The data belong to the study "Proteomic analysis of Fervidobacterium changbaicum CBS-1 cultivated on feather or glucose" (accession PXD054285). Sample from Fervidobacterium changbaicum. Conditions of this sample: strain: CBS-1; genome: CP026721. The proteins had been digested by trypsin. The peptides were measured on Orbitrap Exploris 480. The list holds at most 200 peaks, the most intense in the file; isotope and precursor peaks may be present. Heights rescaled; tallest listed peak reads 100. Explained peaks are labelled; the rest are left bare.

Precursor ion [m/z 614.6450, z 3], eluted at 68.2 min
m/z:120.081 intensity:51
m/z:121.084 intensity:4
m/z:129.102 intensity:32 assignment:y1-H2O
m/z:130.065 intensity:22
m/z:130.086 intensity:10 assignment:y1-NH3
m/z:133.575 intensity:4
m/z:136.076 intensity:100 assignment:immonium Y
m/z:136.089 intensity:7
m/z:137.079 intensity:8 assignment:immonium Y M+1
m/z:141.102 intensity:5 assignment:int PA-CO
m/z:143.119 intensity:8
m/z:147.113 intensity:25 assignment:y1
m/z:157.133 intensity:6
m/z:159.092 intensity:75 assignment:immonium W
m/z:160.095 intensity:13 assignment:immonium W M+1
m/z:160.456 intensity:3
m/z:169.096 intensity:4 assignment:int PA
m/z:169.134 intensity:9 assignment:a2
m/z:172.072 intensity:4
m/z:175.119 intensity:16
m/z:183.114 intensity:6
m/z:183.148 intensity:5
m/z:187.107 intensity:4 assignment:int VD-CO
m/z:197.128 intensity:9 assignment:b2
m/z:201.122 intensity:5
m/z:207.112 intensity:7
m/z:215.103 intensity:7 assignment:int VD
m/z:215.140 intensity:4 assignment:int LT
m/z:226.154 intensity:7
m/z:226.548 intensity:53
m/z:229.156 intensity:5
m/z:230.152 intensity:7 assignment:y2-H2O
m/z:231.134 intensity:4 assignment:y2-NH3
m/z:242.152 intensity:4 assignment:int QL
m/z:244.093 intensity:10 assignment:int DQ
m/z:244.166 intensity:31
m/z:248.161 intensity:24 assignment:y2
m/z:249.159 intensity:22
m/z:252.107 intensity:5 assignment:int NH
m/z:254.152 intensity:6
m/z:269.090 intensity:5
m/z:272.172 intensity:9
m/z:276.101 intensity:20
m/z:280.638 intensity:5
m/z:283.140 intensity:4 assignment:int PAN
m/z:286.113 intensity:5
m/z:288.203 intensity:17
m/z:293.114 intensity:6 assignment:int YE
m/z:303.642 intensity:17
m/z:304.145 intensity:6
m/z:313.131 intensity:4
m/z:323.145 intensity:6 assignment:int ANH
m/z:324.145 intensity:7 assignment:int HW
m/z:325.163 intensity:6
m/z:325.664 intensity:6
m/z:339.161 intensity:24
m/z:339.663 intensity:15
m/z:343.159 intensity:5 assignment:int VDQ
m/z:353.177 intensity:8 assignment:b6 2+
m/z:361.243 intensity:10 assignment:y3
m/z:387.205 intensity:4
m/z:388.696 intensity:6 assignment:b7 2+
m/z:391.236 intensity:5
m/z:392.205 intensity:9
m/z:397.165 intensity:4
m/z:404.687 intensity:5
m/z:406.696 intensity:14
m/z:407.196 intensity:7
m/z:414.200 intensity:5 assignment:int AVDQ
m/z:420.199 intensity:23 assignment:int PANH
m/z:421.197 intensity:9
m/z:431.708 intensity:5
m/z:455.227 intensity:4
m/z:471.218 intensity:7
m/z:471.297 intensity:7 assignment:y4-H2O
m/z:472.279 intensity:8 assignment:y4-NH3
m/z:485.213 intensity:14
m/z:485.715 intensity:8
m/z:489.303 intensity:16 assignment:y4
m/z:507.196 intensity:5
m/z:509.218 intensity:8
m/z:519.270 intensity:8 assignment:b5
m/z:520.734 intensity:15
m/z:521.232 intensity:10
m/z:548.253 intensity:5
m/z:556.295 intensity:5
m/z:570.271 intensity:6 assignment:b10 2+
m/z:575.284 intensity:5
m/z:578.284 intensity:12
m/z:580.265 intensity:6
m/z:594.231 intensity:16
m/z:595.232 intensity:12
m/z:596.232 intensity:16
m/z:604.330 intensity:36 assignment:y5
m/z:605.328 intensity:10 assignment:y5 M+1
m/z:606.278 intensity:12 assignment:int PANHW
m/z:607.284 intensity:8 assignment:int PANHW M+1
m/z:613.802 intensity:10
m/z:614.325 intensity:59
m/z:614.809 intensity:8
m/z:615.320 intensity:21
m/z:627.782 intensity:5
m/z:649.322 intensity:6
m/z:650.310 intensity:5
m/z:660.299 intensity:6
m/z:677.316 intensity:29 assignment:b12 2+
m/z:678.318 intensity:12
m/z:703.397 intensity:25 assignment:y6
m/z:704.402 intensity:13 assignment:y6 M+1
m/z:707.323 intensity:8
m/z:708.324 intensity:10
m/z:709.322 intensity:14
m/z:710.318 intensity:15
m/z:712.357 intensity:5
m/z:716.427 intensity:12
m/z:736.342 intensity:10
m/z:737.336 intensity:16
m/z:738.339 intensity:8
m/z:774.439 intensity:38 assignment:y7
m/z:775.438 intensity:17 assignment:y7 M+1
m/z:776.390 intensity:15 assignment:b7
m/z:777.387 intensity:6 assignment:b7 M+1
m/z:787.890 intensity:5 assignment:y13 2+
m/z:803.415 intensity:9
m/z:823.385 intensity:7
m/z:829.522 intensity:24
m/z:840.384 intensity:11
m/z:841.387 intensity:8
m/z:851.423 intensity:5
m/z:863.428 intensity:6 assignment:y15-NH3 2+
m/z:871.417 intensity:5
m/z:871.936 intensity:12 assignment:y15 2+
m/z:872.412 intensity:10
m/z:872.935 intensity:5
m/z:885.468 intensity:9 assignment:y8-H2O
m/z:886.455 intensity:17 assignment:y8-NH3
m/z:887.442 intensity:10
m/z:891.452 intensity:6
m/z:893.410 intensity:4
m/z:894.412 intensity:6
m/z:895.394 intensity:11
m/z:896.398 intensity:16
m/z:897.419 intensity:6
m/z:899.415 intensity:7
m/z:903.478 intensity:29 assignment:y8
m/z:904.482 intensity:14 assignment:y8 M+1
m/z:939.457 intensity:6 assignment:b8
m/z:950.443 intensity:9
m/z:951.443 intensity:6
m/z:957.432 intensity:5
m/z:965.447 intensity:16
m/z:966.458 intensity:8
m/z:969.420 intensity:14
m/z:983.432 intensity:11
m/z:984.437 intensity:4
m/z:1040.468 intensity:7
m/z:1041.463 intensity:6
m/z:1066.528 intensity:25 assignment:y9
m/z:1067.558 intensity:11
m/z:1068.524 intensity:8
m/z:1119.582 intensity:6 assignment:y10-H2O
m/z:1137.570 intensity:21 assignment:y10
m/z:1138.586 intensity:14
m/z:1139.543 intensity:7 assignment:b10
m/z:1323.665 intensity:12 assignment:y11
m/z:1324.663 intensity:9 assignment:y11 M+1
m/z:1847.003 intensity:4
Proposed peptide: VPANHWAYEAVDQLTK, probability 0.99
Modifications: none
Formula: C84H124N22O25
Calculated mass: 1840.9108 Da
Explained intensity: 43%
Backbone bonds with an ion: 14 of 15
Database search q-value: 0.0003
Protein's organism: Fervidobacterium changbaicum
Observed mass: 1840.913 Da